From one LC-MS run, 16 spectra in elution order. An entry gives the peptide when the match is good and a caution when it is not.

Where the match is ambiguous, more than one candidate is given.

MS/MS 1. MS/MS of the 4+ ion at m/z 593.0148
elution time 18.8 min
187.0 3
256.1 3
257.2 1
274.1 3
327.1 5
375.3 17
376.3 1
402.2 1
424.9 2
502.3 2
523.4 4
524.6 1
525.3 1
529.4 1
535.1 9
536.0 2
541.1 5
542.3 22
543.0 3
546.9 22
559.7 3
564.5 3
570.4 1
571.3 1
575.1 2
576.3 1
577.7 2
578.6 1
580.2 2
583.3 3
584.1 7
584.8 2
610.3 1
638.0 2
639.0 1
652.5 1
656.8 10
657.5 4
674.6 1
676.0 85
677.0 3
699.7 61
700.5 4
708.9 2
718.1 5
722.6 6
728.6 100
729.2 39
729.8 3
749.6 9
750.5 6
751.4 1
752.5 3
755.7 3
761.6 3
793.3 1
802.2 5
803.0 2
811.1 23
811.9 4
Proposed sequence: DASAGGEAGHQEHHHVPESGFGR - 90%
Formula: C98H141N35O35; Mass error: -1.2 ppm
Peak assignments:
* 523.4 = y5
* 749.6 = y7
* 375.3 = y7²⁺
* 656.8 = y18³⁺
* 676.0 = y19³⁺
* 699.7 = y20³⁺
* 728.6 = y21³⁺
* 187.0 = b2
* 274.1 = b3
* 761.6 = b15²⁺
* 811.1 = b16²⁺
* 256.1 = b3-H2O
* 546.9 = b12-H2O²⁺

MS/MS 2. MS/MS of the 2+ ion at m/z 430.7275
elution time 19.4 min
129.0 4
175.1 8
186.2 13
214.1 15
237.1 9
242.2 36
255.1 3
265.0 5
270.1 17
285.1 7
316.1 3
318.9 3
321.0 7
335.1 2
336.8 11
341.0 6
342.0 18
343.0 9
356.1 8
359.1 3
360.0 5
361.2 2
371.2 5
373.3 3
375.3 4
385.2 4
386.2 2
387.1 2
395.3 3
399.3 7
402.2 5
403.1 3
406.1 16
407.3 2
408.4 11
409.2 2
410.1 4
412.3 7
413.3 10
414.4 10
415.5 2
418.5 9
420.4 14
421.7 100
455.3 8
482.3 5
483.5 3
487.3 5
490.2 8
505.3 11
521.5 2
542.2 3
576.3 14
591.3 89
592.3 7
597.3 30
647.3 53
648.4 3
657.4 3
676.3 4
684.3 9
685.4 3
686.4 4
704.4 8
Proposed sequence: NVAAVAC[Carbamidomethyl]R - 90%
Formula: C34H61N13O11S; Mass error: +8.2 ppm; Protein match: ESX-5 secretion system protein EccE5 (eccE5, P9WJE3)
Peak assignments:
* 175.1 = y1
* 335.1 = y2
* 406.1 = y3
* 505.3 = y4
* 576.3 = y5
* 647.3 = y6
* 214.1 = b2
* 285.1 = b3
* 356.1 = b4
* 455.3 = b5
* 686.4 = b7
* 186.2 = a2
* 421.7 = precursor-H2O²⁺
* 407.3 = y3 iso1
* 648.4 = y6 iso1

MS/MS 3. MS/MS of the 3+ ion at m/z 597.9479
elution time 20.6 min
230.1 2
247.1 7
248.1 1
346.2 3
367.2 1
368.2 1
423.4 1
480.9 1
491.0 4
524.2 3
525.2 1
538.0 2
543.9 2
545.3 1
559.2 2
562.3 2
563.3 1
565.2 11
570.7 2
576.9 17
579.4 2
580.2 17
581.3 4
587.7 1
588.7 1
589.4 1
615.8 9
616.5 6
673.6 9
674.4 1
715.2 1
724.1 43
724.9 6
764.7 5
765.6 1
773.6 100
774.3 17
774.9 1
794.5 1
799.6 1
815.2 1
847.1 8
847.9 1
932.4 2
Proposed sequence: VM[Oxidation]VTDGVNDRQEEAGR - 99%
Formula: C70H118N24O29S; Mass error: +0.1 ppm
Peak assignments:
* 538.0 = y9²⁺
* 615.8 = y11²⁺
* 673.6 = y12²⁺
* 724.1 = y13²⁺
* 773.6 = y14²⁺
* 847.1 = y15²⁺
* 565.2 = y15³⁺
* 247.1 = b2
* 346.2 = b3
* 562.3 = b5
* 563.3 = b5 iso1

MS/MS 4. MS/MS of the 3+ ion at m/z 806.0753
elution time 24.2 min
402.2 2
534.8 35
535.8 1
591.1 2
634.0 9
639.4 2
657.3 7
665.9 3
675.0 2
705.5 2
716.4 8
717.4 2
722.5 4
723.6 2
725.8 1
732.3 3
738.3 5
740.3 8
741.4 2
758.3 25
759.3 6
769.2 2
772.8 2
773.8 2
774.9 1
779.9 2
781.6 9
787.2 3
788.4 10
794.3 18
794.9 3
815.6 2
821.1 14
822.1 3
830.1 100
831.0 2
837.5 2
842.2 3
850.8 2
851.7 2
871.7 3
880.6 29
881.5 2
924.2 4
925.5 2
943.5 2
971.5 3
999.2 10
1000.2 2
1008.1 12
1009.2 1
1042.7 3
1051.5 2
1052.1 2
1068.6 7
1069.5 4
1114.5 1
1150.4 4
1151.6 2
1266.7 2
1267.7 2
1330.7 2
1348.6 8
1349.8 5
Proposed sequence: SVQSPASTPPPTPTPPSAPSAGQTR - 90%
Formula: C103H166N30O37; Mass error: +0.4 ppm; Protein match: Trehalose monomycolate exporter MmpL3 (mmpL3, P9WJV5)
Peak assignments:
* 716.4 = y7
* 787.2 = y8
* 971.5 = y10
* 1068.6 = y11
* 534.8 = y11²⁺
* 634.0 = y13²⁺
* 781.6 = y16²⁺
* 830.1 = y17²⁺
* 880.6 = y18²⁺
* 924.2 = y19²⁺
* 1008.1 = y21²⁺
* 657.3 = b7
* 758.3 = b8
* 1150.4 = b12
* 1348.6 = b14
* 821.1 = y17-H2O²⁺
* 999.2 = y21-H2O²⁺
* 639.4 = b7-H2O
* 740.3 = b8-H2O
* 665.9 = b14-H2O²⁺
* 717.4 = y7 iso1
* 741.4 = b8-H2O iso1
* 759.3 = b8 iso1
* 1069.5 = y11 iso1
* 1151.6 = b12 iso1
* 1349.8 = b14 iso1

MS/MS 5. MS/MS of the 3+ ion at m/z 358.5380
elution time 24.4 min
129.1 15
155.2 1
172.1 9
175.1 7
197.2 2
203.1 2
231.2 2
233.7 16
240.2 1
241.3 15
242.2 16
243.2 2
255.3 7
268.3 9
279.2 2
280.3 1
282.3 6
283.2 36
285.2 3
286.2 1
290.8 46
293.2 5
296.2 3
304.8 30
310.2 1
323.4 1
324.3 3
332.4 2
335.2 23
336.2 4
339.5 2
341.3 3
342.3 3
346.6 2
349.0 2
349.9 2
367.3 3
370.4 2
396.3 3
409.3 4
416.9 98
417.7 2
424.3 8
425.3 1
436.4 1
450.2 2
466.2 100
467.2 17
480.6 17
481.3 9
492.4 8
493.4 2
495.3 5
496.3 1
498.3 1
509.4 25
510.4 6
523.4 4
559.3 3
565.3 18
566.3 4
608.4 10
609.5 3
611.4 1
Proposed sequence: LKPGIVMC[Carbamidomethyl]R - 99%
Formula: C46H84N14O11S2; Mass error: +3.4 ppm; Protein match: Bacterioferritin BfrA (bfr, P9WPQ9)
Peak assignments:
* 175.1 = y1
* 335.2 = y2
* 466.2 = y3
* 233.7 = y3²⁺
* 565.3 = y4
* 283.2 = y4²⁺
* 416.9 = y7²⁺
* 480.6 = y8²⁺
* 242.2 = b2
* 396.3 = b4
* 509.4 = b5
* 255.3 = b5²⁺
* 608.4 = b6
* 304.8 = b6²⁺
* 492.4 = b5-NH3
* 467.2 = y3 iso1
* 493.4 = b5-NH3 iso1
* 510.4 = b5 iso1
* 566.3 = y4 iso1
* 609.5 = b6 iso1

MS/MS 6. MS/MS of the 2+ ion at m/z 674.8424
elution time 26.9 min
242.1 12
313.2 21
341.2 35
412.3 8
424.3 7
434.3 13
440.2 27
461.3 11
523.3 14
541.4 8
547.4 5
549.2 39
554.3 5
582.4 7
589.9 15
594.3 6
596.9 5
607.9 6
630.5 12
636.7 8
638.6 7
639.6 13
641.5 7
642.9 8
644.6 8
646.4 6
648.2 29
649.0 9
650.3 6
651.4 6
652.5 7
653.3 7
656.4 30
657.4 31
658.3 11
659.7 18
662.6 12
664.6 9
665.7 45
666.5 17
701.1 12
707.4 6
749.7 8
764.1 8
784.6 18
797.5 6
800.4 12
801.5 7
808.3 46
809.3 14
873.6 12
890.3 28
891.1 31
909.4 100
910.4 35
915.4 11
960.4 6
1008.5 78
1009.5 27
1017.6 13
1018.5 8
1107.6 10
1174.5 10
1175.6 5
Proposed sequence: VAAVVTC[Carbamidomethyl]VDC[Carbamidomethyl]VR - 99%
Formula: C55H97N17O18S2; Mass error: +4.7 ppm; Protein match: Zinc chaperone Rv0106 (Rv0106, P9WPI5)
Peak assignments:
* 434.3 = y3
* 549.2 = y4
* 648.2 = y5
* 808.3 = y6
* 909.4 = y7
* 1008.5 = y8
* 1107.6 = y9
* 554.3 = y9²⁺
* 589.9 = y10²⁺
* 242.1 = b3
* 341.2 = b4
* 440.2 = b5
* 541.4 = b6
* 800.4 = b8
* 915.4 = b9
* 1174.5 = b11
* 523.3 = b6-H2O
* 313.2 = a4
* 412.3 = a5
* 665.7 = precursor-H2O²⁺
* 649.0 = y5 iso1
* 801.5 = b8 iso1
* 809.3 = y6 iso1
* 910.4 = y7 iso1
* 1009.5 = y8 iso1
* 1175.6 = b11 iso1

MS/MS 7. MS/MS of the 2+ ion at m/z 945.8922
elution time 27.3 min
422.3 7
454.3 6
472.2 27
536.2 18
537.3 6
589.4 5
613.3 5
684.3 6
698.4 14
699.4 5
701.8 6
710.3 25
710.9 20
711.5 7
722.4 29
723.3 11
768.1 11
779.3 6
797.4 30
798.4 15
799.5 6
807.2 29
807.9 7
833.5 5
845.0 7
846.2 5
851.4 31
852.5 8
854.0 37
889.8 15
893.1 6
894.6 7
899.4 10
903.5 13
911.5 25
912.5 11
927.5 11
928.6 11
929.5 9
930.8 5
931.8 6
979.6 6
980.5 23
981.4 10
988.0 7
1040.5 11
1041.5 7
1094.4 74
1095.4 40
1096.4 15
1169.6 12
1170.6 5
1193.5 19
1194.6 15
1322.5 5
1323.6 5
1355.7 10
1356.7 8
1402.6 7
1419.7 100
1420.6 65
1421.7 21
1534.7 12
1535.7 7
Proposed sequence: LAGDDPEVNEEWNC[Carbamidomethyl]DK - 99%
Formula: C78H115N21O32S; Mass error: -2.1 ppm; Protein match: NADH-quinone oxidoreductase subunit G (nuoG, P9WIV9)
Peak assignments:
* 422.3 = y3
* 536.2 = y4
* 722.4 = y5
* 851.4 = y6
* 980.5 = y7
* 1094.4 = y8
* 1193.5 = y9
* 1322.5 = y10
* 1419.7 = y11
* 1534.7 = y12
* 768.1 = y12²⁺
* 854.0 = y14²⁺
* 889.8 = y15²⁺
* 472.2 = b5
* 698.4 = b7
* 797.4 = b8
* 911.5 = b9
* 1040.5 = b10
* 1169.6 = b11
* 1355.7 = b12
* 833.5 = y6-H2O
* 1402.6 = y11-NH3
* 845.0 = y14-H2O²⁺
* 454.3 = b5-H2O
* 779.3 = b8-H2O
* 894.6 = b9-NH3
* 537.3 = y4 iso1
* 699.4 = b7 iso1
* 723.3 = y5 iso1
* 798.4 = b8 iso1
* 852.5 = y6 iso1
* 912.5 = b9 iso1
* 981.4 = y7 iso1
* 1041.5 = b10 iso1
* 1095.4 = y8 iso1
* 1170.6 = b11 iso1
* 1194.6 = y9 iso1
* 1323.6 = y10 iso1
* 1356.7 = b12 iso1
* 1420.6 = y11 iso1
* 1535.7 = y12 iso1

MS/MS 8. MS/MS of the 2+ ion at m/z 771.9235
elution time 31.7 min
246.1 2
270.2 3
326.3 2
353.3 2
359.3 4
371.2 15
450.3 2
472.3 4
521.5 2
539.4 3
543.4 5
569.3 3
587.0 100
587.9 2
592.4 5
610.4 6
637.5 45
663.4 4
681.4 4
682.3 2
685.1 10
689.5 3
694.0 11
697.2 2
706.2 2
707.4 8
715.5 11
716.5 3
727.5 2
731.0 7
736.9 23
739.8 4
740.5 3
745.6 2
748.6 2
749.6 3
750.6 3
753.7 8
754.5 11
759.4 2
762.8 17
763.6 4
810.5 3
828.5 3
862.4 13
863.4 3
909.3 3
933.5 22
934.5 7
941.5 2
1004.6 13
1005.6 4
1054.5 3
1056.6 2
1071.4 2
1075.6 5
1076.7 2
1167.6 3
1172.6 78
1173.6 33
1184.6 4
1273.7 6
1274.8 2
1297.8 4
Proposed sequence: GVLTPAAAM[Oxidation]GDALLAR - 99%
Formula: C66H115N19O21S; Mass error: +5.8 ppm; Protein match: Trans-acting enoyl reductase (Rv2953, P9WGV5)
Peak assignments:
* 246.1 = y2
* 359.3 = y3
* 472.3 = y4
* 543.4 = y5
* 715.5 = y7
* 862.4 = y8
* 933.5 = y9
* 1004.6 = y10
* 1075.6 = y11
* 1172.6 = y12
* 587.0 = y12²⁺
* 1273.7 = y13
* 637.5 = y13²⁺
* 694.0 = y14²⁺
* 270.2 = b3
* 371.2 = b4
* 539.4 = b6
* 610.4 = b7
* 681.4 = b8
* 828.5 = b9
* 1071.4 = b12
* 1184.6 = b13
* 1297.8 = b14
* 685.1 = y14-H2O²⁺
* 353.3 = b4-H2O
* 450.3 = b5-H2O
* 592.4 = b7-H2O
* 663.4 = b8-H2O
* 810.5 = b9-H2O
* 762.8 = precursor-H2O²⁺
* 682.3 = b8 iso1
* 716.5 = y7 iso1
* 863.4 = y8 iso1
* 934.5 = y9 iso1
* 1005.6 = y10 iso1
* 1076.7 = y11 iso1
* 1173.6 = y12 iso1
* 1274.8 = y13 iso1

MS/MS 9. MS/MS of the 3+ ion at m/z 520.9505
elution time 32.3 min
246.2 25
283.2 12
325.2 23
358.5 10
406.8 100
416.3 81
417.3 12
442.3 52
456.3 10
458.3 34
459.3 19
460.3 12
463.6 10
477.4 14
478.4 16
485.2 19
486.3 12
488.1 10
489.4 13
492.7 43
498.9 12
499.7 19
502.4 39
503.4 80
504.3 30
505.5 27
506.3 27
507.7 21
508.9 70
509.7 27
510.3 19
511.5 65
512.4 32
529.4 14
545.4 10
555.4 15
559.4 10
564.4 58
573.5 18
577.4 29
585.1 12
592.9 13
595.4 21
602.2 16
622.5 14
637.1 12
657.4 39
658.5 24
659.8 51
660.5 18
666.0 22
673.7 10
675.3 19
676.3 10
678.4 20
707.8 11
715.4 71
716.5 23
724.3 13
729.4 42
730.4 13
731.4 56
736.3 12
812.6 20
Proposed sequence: GATYLATAPGELGLAR - 99%
Formula: C69H113N19O22; Mass error: -0.7 ppm; Protein match: Probable fatty acid methyltransferase Rv3720 (Rv3720, O69687)
Peak assignments:
* 246.2 = y2
* 416.3 = y4
* 529.4 = y5
* 715.4 = y7
* 812.6 = y8
* 406.8 = y8²⁺
* 442.3 = y9²⁺
* 492.7 = y10²⁺
* 585.1 = y12²⁺
* 577.4 = b6
* 678.4 = b7
* 573.5 = b12²⁺
* 602.2 = b13²⁺
* 511.5 = y5-H2O
* 559.4 = b6-H2O
* 564.4 = b12-H2O²⁺
* 417.3 = y4 iso1
* 716.5 = y7 iso1

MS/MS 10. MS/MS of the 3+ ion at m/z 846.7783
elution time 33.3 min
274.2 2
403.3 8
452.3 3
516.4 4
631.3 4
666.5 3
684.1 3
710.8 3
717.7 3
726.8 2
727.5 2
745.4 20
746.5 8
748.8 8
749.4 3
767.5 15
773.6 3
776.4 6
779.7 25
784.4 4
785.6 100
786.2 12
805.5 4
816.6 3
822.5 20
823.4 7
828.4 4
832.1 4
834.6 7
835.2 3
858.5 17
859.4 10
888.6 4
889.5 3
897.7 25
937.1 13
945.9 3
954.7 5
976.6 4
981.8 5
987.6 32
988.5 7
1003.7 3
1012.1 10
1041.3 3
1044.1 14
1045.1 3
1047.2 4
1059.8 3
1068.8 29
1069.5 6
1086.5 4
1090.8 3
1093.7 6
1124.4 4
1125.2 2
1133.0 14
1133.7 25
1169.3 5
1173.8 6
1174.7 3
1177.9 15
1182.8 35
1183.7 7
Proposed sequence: ALPAVLTRPSDDESVELNDIEVR - 99%
Formula: C108H180N30O40; Mass error: +6.2 ppm; Protein match: Hydrophilic compounds import ATP-binding/permease protein BacA (bacA, P9WQI9)
Peak assignments:
* 274.2 = y2
* 403.3 = y3
* 516.4 = y4
* 631.3 = y5
* 745.4 = y6
* 858.5 = y7
* 987.6 = y8
* 1086.5 = y9
* 937.1 = y16²⁺
* 1044.1 = y18²⁺
* 1177.9 = y21²⁺
* 785.6 = y21³⁺
* 452.3 = b5
* 666.5 = b7
* 822.5 = b8
* 776.4 = b15²⁺
* 897.7 = b17²⁺
* 1012.1 = b19²⁺
* 1068.8 = b20²⁺
* 1133.0 = b21²⁺
* 1182.8 = b22²⁺
* 805.5 = b8-NH3
* 779.7 = y21-H2O³⁺ or y21-NH3³⁺
* 746.5 = y6 iso1
* 823.4 = b8 iso1
* 859.4 = y7 iso1

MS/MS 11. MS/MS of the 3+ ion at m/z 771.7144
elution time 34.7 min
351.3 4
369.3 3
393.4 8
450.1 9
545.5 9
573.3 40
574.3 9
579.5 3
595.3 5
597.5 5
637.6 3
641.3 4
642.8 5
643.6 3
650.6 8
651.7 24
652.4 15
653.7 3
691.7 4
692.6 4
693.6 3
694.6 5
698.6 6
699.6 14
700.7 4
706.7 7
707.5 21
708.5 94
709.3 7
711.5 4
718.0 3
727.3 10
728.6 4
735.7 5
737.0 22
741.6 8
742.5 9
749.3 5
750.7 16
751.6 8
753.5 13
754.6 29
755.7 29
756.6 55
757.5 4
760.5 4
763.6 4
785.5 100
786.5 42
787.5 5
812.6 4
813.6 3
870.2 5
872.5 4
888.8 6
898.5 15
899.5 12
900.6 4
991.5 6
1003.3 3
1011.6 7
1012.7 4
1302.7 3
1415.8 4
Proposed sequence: [Acetyl]-M[Oxidation]VAAAGEPLNC[Carbamidomethyl]QRANPEVTVK - 35%
Peak assignments:
* 651.7 = y11²⁺
* 1415.8 = y12
* 708.5 = y12²⁺
* 652.4 = y18³⁺
* 785.5 = b8
* 898.5 = b9
* 450.1 = b9²⁺
* 699.6 = y12-H2O²⁺

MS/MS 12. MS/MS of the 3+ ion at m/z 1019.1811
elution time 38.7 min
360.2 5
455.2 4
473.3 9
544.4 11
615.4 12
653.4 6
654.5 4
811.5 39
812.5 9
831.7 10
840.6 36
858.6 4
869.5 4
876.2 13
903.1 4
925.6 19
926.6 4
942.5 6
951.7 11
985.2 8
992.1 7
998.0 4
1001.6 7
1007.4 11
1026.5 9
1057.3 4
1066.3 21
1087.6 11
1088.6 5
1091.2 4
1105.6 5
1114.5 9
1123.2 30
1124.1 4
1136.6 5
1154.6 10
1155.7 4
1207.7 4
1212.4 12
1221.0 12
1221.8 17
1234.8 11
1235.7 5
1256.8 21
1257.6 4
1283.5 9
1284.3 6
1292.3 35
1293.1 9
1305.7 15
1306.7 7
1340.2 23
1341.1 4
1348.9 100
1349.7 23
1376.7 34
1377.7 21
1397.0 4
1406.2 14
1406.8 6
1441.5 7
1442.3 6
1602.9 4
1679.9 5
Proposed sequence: GLTM[Oxidation]AAEHFLFAAPELDAQTNPVAAINAR - 99%
Formula: C135H211N37O42S; Mass error: -0.6 ppm; Protein match: ESX-3 secretion system protein EccC3 (eccC3, P9WNA9)
Peak assignments:
* 360.2 = y3
* 473.3 = y4
* 544.4 = y5
* 615.4 = y6
* 811.5 = y8
* 925.6 = y9
* 1026.5 = y10
* 1154.6 = y11
* 1679.9 = y16
* 840.6 = y16²⁺
* 876.2 = y17²⁺
* 985.2 = y19²⁺
* 1087.6 = b10
* 1305.7 = b12
* 653.4 = b12²⁺
* 1376.7 = b13
* 1602.9 = b15
* 858.6 = b16²⁺
* 951.7 = b18²⁺
* 1066.3 = b20²⁺
* 1123.2 = b21²⁺
* 1221.0 = b23²⁺
* 1256.8 = b24²⁺
* 1292.3 = b25²⁺
* 1348.9 = b26²⁺
* 1406.2 = b27²⁺
* 1441.5 = b28²⁺
* 1136.6 = y11-H2O
* 1207.7 = y12-H2O
* 831.7 = y16-H2O²⁺
* 942.5 = b18-H2O²⁺
* 1212.4 = b23-H2O²⁺
* 1283.5 = b25-H2O²⁺ or y24²⁺
* 1340.2 = b26-NH3²⁺ or b26-H2O²⁺
* 812.5 = y8 iso1
* 926.6 = y9 iso1
* 1088.6 = b10 iso1
* 1155.7 = y11 iso1
* 1306.7 = b12 iso1
* 1377.7 = b13 iso1

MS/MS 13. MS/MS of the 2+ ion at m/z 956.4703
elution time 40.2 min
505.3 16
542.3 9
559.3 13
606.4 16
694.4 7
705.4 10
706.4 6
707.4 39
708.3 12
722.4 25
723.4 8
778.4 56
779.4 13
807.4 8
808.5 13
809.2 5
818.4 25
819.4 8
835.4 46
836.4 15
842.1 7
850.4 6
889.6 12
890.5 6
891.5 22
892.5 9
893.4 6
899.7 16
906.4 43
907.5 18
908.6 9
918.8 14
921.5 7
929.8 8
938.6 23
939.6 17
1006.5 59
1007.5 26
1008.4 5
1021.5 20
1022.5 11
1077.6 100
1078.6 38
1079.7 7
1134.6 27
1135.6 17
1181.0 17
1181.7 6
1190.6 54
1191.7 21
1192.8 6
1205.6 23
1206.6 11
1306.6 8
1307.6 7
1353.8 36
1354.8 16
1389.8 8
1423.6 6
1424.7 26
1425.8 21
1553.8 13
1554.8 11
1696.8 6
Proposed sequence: NPFEAYLADIATTSAEAK - 99%
Formula: C85H130N20O30; Mass error: -0.1 ppm
Peak assignments:
* 505.3 = y5
* 606.4 = y6
* 707.4 = y7
* 778.4 = y8
* 891.5 = y9
* 1006.5 = y10
* 1077.6 = y11
* 1190.6 = y12
* 1353.8 = y13
* 1424.7 = y14
* 1553.8 = y15
* 899.7 = y17²⁺
* 559.3 = b5
* 722.4 = b6
* 835.4 = b7
* 906.4 = b8
* 1021.5 = b9
* 1134.6 = b10
* 1205.6 = b11
* 1306.6 = b12
* 842.1 = y16-H2O²⁺
* 542.3 = b5-NH3
* 705.4 = b6-NH3
* 818.4 = b7-NH3
* 694.4 = a6
* 807.4 = a7
* 706.4 = b6-NH3 iso1
* 708.3 = y7 iso1
* 723.4 = b6 iso1
* 779.4 = y8 iso1
* 819.4 = b7-NH3 iso1
* 836.4 = b7 iso1
* 892.5 = y9 iso1
* 907.5 = b8 iso1
* 1007.5 = y10 iso1
* 1022.5 = b9 iso1
* 1078.6 = y11 iso1
* 1135.6 = b10 iso1
* 1191.7 = y12 iso1
* 1206.6 = b11 iso1
* 1307.6 = b12 iso1
* 1354.8 = y13 iso1
* 1425.8 = y14 iso1
* 1554.8 = y15 iso1

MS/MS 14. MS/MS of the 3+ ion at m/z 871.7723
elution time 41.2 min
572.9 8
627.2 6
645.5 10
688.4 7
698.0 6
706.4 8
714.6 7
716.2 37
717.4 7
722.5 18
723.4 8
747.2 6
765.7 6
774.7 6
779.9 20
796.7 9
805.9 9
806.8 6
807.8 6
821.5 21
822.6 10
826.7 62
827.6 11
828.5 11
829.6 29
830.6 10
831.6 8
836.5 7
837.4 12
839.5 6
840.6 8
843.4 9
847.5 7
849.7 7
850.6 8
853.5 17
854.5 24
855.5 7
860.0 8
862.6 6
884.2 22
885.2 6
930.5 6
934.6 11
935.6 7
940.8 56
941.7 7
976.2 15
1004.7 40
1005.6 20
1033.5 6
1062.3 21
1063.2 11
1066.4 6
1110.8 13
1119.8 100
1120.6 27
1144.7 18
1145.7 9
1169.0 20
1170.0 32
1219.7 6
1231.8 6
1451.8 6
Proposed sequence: EFVDDGAIDPDHASPLLVSVFLEK - 99%
Formula: C119H181N27O39; Mass error: -2.3 ppm
Peak assignments:
* 722.5 = y6
* 821.5 = y7
* 934.6 = y8
* 1144.7 = y10
* 572.9 = y10²⁺
* 1231.8 = y11
* 826.7 = y15²⁺
* 884.2 = y16²⁺
* 940.8 = y17²⁺
* 976.2 = y18²⁺
* 1004.7 = y19²⁺
* 1062.3 = y20²⁺
* 1119.8 = y21²⁺
* 1169.0 = y22²⁺
* 779.9 = y22³⁺
* 847.5 = b8
* 840.6 = b16²⁺
* 1170.0 = b22²⁺
* 1110.8 = y21-H2O²⁺
* 706.4 = a7
* 723.4 = y6 iso1
* 822.6 = y7 iso1
* 935.6 = y8 iso1
* 1145.7 = y10 iso1

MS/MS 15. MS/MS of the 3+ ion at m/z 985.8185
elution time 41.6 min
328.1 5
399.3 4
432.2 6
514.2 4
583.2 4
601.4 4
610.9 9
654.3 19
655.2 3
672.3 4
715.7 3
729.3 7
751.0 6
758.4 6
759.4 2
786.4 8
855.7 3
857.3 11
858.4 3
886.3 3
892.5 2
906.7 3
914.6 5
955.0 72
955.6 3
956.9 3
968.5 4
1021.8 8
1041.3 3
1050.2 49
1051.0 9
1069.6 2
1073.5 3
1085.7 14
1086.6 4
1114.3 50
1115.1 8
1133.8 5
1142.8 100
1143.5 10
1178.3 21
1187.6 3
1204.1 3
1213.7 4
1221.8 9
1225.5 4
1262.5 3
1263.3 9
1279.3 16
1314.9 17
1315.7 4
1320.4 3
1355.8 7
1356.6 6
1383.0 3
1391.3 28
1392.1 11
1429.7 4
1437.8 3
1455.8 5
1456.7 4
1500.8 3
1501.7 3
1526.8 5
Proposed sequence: [Acetyl]-TAIADSAGGAGETVLVAGGQDWQQVVDAAR - 99%
Formula: C125H199N37O46; Mass error: -1.1 ppm; Protein match: NADH-quinone oxidoreductase subunit D (nuoD, P9WJH5)
Peak assignments:
* 432.2 = y4
* 758.4 = y7
* 1187.6 = y10
* 1429.7 = y13
* 1500.8 = y14
* 751.0 = y14²⁺
* 906.7 = y17²⁺
* 956.9 = y18²⁺
* 1021.8 = y19²⁺
* 1050.2 = y20²⁺
* 1085.7 = y21²⁺
* 1114.3 = y22²⁺
* 1142.8 = y23²⁺
* 1178.3 = y24²⁺
* 1221.8 = y25²⁺
* 1279.3 = y26²⁺
* 1314.9 = y27²⁺
* 328.1 = b3
* 399.3 = b4
* 601.4 = b6
* 672.3 = b7
* 729.3 = b8
* 786.4 = b9
* 1455.8 = b16
* 1526.8 = b17
* 1391.3 = b29²⁺
* 654.3 = b7-H2O
* 1225.5 = b14-H2O
* 1437.8 = b16-H2O
* 1204.1 = b25-H2O²⁺
* 857.3 = y16²⁺ or b10
* 655.2 = b7-H2O iso1
* 759.4 = y7 iso1
* 1456.7 = b16 iso1
* 1501.7 = y14 iso1

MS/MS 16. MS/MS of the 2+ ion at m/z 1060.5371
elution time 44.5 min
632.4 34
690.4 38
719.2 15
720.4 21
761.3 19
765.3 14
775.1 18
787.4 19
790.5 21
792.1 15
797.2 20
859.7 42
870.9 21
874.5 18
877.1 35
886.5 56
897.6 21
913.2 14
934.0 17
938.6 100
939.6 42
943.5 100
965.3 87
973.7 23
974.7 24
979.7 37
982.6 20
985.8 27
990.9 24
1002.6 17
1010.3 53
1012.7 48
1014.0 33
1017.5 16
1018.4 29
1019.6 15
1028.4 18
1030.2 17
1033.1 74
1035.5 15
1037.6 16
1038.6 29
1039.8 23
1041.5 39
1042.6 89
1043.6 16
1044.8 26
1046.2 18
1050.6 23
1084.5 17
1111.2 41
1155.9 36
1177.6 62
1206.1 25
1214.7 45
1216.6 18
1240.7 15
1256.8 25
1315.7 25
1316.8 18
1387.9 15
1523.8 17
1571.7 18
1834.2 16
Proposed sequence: LWSSEMAC[Carbamidomethyl]LVGDELLQIR - 90%
Formula: C92H150N24O29S2; Mass error: +7.3 ppm; Protein match: Probable acyl-CoA dehydrogenase FadE10 (fadE10, P9WQF7)
Peak assignments:
* 886.5 = y7
* 943.5 = y8
* 1042.6 = y9
* 1155.9 = y10
* 1315.7 = y11
* 965.3 = b8
* 1177.6 = b10
* 787.4 = b7-H2O
* 1216.6 = b11-H2O
* 1043.6 = y9 iso1
* 1316.8 = y11 iso1

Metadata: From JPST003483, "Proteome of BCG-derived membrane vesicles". The biological source of the sample is Mycobacterium tuberculosis variant bovis BCG. The proteomes of membrane vesicles (extracellular vesicles) from Mycobacterium bovis BCG were compared between two culture conditions: static culture in Sauton's medium, used for vaccine production, and planktonic culture in Mueller-Hinton II broth. Two samples came from each condition. Sample details: strain: BCG; material: membrane vesicles; extract: SDS-PAGE in-gel tryptic digest. Cleavage enzyme: trypsin. The experiment used LTQ Orbitrap Velos Pro as its mass spectrometer. Expect fragment mass errors of up to 0.5 m/z.